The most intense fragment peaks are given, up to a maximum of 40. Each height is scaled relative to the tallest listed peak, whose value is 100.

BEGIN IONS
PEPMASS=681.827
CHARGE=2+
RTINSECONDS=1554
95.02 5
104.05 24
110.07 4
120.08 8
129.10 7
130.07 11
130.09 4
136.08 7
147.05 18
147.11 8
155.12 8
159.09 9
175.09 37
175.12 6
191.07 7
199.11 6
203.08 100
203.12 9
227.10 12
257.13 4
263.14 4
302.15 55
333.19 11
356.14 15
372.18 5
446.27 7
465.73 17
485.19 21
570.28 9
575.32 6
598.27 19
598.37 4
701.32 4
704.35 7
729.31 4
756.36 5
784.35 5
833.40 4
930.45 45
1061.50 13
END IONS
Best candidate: MAVMPEEELWK
Confidence: 0.99
Theoretical neutral mass: 1361.6359 Da | Explained intensity: 79% | Bonds covered: 9 of 10 | Observed mass: 1361.639 Da | Stretches of unproven order: M1-A2
Peak assignments:
  203.08 b(2)
  302.15 b(3)
  930.45 y(7)
  175.09 a(2)
  104.05 imm(M)
  485.19 int(PEEE)
  598.27 int(PEEEL)
  465.73 y(7)²⁺
  356.14 int(PEE)
  1061.50 y(8)
  227.10 int(PE)
  333.19 y(2)
  159.09 imm(W)
  147.11 y(1)
  129.10 y(1)-H2O
  704.35 y(5)
  446.27 y(3)
  199.11 int(PE-CO)
  575.32 y(4)
  372.18 int(EEL)
  784.35 int(PEEELW)
  833.40 y(6)
  130.09 y(1)-NH3

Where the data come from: Three runs acquired in data-dependent mode are present. Enzyme used for proteolysis: trypsin. Method used for fragmentation: HCD.